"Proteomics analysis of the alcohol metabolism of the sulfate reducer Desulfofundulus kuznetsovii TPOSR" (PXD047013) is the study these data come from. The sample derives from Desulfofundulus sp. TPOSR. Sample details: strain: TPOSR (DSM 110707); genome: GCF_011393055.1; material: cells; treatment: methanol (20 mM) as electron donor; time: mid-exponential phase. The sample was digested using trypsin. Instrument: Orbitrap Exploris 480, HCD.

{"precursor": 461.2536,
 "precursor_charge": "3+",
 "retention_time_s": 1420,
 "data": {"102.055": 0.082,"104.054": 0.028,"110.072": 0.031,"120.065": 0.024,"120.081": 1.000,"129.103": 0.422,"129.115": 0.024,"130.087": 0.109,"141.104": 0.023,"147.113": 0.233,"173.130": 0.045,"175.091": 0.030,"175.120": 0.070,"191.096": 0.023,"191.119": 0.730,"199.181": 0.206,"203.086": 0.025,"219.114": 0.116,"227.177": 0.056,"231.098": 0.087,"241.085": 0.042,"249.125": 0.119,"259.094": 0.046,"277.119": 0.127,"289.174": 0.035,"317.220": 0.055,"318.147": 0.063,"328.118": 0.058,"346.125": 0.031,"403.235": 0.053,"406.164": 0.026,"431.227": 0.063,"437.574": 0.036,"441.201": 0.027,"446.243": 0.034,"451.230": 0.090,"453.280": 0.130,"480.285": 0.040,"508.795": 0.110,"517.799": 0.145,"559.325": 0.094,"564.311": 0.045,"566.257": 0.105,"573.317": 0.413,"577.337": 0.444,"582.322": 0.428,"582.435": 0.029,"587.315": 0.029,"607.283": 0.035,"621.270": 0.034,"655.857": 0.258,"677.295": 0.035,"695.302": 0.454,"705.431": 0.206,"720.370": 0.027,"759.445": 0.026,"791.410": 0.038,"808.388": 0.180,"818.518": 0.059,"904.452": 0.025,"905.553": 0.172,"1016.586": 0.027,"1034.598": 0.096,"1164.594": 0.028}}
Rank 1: AFEESLKPYGIK
Confidence: 99%
Formula: C65H100N14O19
Mass error: +7.3 ppm
Explained intensity: 75%
Backbone bonds with an ion: 10 of 11
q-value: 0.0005
Source protein: Acetolactate synthase small subunit (SAMN02745219_01103, A0A1M6E5A2)
Protein positions: 133-144
Annotation:
102.055	immonium E
120.081	immonium F
129.103	y1-H2O
130.087	y1-NH3
147.113	y1
191.119	a2
219.114	b2
231.098	internal EE-CO
241.085	internal EE-H2O
249.125	internal FE-CO
259.094	internal EE
277.119	internal FE
289.174	y5++
317.220	y3
318.147	internal PYG
328.118	internal EES-H2O
346.125	internal EES
406.164	internal FEE
437.574	y11+++
446.243	internal KPYG
453.280	y8++
480.285	y4
508.795	y9-H2O++
517.799	y9++
573.317	y10-H2O++
577.337	y5
582.322	y10++
655.857	y11++
705.431	y6
818.518	y7
905.553	y8
1016.586	y9-H2O
1034.598	y9